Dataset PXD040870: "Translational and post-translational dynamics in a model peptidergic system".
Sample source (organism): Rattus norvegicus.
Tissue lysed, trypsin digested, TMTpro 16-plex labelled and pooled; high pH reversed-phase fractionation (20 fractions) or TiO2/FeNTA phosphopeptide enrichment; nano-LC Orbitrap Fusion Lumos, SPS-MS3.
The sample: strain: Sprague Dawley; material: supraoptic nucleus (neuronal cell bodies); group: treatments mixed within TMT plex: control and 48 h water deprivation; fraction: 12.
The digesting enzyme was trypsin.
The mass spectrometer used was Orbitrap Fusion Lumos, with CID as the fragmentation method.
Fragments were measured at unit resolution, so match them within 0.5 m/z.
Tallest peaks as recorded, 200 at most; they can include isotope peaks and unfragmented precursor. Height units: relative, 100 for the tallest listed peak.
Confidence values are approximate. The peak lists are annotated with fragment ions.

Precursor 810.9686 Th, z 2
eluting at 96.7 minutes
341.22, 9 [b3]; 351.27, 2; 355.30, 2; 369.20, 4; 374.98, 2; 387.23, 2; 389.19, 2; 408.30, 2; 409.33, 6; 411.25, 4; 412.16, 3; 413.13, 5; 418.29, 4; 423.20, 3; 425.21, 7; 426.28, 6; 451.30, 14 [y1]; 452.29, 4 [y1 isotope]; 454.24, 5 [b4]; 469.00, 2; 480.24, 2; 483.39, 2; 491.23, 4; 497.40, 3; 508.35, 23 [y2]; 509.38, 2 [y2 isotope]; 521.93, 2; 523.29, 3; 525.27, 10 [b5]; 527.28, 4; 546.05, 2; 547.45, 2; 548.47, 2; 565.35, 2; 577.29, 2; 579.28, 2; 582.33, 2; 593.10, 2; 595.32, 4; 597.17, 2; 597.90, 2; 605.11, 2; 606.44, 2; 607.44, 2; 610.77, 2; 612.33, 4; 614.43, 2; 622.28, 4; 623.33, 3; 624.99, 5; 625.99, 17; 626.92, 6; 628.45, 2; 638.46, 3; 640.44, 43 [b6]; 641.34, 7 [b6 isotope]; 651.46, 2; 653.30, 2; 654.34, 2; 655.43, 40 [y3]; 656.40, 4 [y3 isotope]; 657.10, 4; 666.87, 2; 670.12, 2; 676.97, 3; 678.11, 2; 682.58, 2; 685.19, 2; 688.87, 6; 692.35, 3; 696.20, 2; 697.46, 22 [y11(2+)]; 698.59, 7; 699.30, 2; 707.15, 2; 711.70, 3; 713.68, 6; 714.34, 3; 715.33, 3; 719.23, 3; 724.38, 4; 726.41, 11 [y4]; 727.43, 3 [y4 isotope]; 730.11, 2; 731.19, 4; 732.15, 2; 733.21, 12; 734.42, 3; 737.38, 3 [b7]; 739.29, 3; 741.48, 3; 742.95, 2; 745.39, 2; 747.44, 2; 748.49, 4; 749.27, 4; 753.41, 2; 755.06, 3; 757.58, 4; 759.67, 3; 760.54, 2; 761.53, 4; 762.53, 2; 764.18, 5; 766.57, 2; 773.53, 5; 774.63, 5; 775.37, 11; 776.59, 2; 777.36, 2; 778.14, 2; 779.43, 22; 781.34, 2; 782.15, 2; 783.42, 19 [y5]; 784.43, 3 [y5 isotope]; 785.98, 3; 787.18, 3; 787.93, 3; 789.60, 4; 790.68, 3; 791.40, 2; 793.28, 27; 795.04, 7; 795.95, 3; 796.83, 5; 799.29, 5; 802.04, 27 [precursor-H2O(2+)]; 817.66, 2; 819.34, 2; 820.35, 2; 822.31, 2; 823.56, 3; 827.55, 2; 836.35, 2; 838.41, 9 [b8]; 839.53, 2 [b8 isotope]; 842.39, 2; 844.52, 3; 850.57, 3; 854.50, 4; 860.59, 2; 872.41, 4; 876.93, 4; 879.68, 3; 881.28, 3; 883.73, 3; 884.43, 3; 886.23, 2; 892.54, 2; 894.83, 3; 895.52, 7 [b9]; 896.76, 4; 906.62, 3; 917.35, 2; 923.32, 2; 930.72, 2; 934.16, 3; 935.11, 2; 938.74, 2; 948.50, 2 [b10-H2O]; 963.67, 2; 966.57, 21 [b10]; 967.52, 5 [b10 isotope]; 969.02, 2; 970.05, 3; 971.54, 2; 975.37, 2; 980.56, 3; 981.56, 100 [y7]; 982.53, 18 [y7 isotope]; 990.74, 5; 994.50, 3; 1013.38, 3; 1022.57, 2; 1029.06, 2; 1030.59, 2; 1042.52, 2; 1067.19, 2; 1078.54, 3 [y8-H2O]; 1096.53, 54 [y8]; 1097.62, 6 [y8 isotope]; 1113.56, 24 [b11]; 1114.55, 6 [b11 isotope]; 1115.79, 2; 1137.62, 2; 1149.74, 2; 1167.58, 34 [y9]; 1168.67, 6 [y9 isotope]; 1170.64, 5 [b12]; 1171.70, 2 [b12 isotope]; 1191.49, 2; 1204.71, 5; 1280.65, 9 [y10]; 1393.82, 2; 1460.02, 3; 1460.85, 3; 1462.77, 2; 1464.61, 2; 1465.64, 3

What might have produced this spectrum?
VQLLADPTGAFGK(+304.21)
Confidence: confident, 99%
Close rivals: none close

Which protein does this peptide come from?
Peroxiredoxin-5, mitochondrial (Prdx5, Q9R063), residues 146 to 158.